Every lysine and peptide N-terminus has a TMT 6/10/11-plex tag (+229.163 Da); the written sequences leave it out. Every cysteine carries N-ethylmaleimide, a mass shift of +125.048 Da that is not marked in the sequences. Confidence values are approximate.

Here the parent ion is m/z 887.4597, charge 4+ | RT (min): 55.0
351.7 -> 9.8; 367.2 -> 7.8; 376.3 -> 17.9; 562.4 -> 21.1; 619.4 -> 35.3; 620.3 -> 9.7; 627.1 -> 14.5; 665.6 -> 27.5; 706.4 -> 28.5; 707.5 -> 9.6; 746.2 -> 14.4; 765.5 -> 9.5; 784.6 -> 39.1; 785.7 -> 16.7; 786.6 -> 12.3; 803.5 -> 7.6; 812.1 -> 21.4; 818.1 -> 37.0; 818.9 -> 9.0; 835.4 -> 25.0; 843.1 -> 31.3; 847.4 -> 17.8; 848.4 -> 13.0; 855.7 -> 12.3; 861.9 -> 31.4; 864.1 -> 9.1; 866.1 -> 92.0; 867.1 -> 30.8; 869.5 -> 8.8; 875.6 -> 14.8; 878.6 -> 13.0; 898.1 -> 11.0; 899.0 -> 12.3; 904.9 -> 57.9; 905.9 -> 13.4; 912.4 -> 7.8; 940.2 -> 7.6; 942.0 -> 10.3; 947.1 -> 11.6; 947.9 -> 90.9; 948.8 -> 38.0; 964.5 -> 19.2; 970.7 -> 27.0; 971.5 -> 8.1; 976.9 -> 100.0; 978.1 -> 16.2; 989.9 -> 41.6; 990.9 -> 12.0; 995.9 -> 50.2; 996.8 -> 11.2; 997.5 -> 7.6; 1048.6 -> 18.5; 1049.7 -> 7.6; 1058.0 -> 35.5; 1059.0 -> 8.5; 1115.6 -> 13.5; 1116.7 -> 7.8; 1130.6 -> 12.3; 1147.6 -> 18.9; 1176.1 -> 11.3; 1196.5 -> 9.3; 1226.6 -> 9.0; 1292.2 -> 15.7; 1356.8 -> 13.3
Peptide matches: {"KDIANYNKEDDIEDTMEESGWK": "99%"}
Mods: only the fixed ones
Elemental formula: C143[13C]16H248N32[15N]4O52S
Error: +2.5 ppm
Share of listed intensity explained: 50%
Bonds covered: 11 of 21
From protein: Transmembrane 9 superfamily member 4 (Tm9sf4, Q8BH24)
Species: Mus musculus
Measured neutral mass: 3545.810 Da
Order not shown by the fragments: K1-D2, I3-D10, I12-D14
Peak identities: b19+++ 976.9 | b18+++ or y14-H2O++ 947.9 | b17+++ 904.9 | b20+++ 995.9 | b14+++ 784.6 | b8++ or b15+++ 818.1 | b21+++ 1058.0 | y3+ 619.4 | b16+++ 861.9 | y4+ 706.4 | b11+++ 665.6 | y2+ 562.4 | y6+ 964.5 | y1+ 376.3 | b16++ 1292.2 | b17++ 1356.8 | b14++ 1176.1 | b2++ 351.7 | y3+ isotope 620.3 | y4+ isotope 707.5 | y8+ 1196.5 | b15++ 1226.6 | b11++ 997.5 | b10++ 940.2

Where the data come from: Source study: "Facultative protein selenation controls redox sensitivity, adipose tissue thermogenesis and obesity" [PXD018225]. The sample derives from Mus musculus. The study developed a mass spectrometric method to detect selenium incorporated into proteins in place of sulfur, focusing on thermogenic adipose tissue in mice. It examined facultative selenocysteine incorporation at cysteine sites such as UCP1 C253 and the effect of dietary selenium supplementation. Cleaved with trypsin. The measurements used LTQ Orbitrap Velos as the mass spectrometer and CID for fragmentation. Expect fragment mass errors of up to 0.5 m/z.